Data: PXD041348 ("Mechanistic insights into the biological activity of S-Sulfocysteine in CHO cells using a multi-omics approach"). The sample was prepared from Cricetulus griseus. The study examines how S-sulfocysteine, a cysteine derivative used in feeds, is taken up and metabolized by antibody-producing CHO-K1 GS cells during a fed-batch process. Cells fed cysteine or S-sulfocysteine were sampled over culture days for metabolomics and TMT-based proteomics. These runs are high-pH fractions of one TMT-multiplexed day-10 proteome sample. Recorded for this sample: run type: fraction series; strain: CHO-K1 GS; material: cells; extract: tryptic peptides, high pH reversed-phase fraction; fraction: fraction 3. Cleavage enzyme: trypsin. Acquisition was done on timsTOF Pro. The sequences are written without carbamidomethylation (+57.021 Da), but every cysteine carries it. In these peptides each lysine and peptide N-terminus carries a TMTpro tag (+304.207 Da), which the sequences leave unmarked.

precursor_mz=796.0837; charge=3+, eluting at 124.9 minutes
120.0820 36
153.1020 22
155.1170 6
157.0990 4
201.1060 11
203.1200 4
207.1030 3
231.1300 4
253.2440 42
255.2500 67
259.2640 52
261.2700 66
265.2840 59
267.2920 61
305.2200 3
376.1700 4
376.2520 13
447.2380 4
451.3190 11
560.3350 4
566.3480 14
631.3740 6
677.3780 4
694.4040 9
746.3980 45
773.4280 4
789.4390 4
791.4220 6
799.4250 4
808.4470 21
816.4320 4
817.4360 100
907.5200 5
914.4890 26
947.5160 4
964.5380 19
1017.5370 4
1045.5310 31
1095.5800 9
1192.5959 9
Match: APSADAPMFVMGVNQDK [99%]
PTMs: only the fixed ones | Molecular formula: C92[13C]14H170N22[15N]4O31S2 | Calculated monoisotopic mass: 2385.2318 Da | Precursor mass error: -1.1 ppm | Share of listed intensity explained: 48% | Cleavages seen: 15 of 16 | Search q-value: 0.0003 | Order taken from the database: P2-S3
Fragment ions:
  120.08 immonium F
  376.17 int PMF
  376.25 b1
  451.32 y1
  560.34 b3
  566.35 y2
  631.37 b4
  677.38 y3-NH3
  694.40 y3
  746.40 b5
  789.44 a6
  791.42 y4-NH3
  799.43 b6-H2O
  808.45 y4
  817.44 b6
  907.52 y5
  914.49 b7
  947.52 y6-NH3
  964.54 y6
  1017.54 a8
  1045.53 b8
  1095.58 y7
  1192.60 b9